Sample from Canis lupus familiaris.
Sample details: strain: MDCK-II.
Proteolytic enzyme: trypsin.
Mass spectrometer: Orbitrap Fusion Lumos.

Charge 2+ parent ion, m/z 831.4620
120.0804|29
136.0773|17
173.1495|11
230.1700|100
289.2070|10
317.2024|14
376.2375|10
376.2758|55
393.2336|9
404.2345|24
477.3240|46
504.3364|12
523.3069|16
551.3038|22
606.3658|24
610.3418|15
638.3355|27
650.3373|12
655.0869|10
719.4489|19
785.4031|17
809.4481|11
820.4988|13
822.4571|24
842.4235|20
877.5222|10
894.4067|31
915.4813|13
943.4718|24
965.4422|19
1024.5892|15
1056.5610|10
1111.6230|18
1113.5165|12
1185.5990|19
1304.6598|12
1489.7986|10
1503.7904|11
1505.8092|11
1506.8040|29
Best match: (+229.16)-SSFSFGTIETK(+229.16)
Confidence: almost certain, 99%
Runners-up: none found
Modifications: a TMT 6/10/11-plex tag on the N-terminus and a TMT 6/10/11-plex tag on K11
Calculated monoisotopic mass: 1660.9078 Da
Mass error: +1.0 ppm
Share of listed intensity explained: 73%
Bond coverage: 10 of 10
Neutral mass: 1660.909 Da
Marked peaks: 120.0804 = Imm-F | 230.1700 = tag ion | 289.2070 = a1 | 317.2024 = b1 | 376.2375 = a2 | 376.2758 = y1 | 404.2345 = b2 | 477.3240 = y2 | 523.3069 = a3 | 551.3038 = b3 | 606.3658 = y3 | 610.3418 = a4 | 638.3355 = b4 | 719.4489 = y4 | 785.4031 = b5 | 820.4988 = y5 | 822.4571 = precursor-H2O 2+ | 842.4235 = b6 | 877.5222 = y6 | 915.4813 = a7 | 943.4718 = b7 | 1024.5892 = y7 | 1056.5610 = b8 | 1111.6230 = y8 | 1185.5990 = b9